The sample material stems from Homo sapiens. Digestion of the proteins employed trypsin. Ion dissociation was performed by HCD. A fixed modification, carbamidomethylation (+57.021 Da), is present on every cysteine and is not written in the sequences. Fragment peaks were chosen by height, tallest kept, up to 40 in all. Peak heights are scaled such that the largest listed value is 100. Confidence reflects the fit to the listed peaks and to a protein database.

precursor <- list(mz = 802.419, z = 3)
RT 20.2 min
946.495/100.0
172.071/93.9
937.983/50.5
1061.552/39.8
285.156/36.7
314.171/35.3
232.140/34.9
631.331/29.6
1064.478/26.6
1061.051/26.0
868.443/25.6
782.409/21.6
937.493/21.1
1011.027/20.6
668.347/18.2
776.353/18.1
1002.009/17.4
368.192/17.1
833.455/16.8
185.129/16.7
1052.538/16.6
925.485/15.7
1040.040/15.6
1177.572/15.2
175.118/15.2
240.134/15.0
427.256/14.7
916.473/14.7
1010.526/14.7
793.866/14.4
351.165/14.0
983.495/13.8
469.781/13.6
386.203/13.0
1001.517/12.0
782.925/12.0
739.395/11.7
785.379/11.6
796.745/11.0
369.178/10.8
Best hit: (carb)-QLTQPETHFGREPAAAISRPR - fairly confident
PTMs: carbamylation on the N-terminus; Monoisotopic mass: 2404.2360 Da; Protein: Drebrin-like protein (DBNL, Q9UJU6); Organism: Homo sapiens; Measured neutral mass: 2404.235 Da
Assigned peaks: 172.071 (b1), 175.118 (y1), 185.129 (int AI), 240.134 (int PAA), 285.156 (b2), 368.192 (b3-H2O), 369.178 (b3-NH3), 386.203 (b3), 469.781 (y9^2), 782.925 (y14^2), 796.745 (parent-NH3^3), 833.455 (y15^2), 937.493 (y17-H2O^2), 937.983 (y17-NH3^2), 946.495 (y17^2), 1001.517 (y18-H2O^2), 1002.009 (y18-NH3^2), 1010.526 (y18^2), 1011.027 (y18^2 M+1), 1052.538 (y19-NH3^2), 1061.051 (y19^2), 1061.552 (y19^2 M+1)